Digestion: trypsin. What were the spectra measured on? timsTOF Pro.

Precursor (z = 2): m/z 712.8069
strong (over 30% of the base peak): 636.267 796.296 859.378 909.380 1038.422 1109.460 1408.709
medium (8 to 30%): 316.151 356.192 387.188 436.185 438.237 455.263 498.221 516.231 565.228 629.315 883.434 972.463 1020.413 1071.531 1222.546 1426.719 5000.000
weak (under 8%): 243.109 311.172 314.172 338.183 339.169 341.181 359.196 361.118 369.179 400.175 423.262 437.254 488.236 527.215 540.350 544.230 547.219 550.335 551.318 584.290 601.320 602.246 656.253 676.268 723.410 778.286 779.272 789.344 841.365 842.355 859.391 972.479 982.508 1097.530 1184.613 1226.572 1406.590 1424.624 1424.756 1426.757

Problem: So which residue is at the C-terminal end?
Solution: Lysine, symbol K.

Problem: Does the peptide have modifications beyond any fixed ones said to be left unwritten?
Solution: Yes, it has carbamidomethylation on C7 and carbamidomethylation on C10.

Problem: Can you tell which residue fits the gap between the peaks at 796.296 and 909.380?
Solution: Measured gap 113.084 versus residue mass 113.084: a match to leucine or isoleucine (L/I).

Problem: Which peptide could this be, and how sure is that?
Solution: SDLAELC(+57.02)AEC(+57.02)EK - secure

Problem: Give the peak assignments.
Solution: y3 (436.185), y4 (565.228), y5 (636.267), y6 (796.296), y7 (909.380), y8 (1038.422), y9 (1109.460), y10 (1222.546), b3 (316.151), b4 (387.188), b5 (516.231), b6 (629.315), b7 (789.344), y4-H2O (547.219), y6-H2O (778.286), y6-NH3 (779.272), y8-H2O (1020.413), b4-H2O (369.179), b5-H2O (498.221), a4 (359.196), a5 (488.236), a6 (601.320), int(LAE) (314.172), int(C(+57.02)AE) (361.118)

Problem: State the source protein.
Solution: N-acetylgalactosamine kinase (EDS130_LOCUS15009, A0A814H1K1, Adineta ricciae), residues 170 to 181 (shared; other genes: 6).

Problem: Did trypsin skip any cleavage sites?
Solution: Zero missed sites.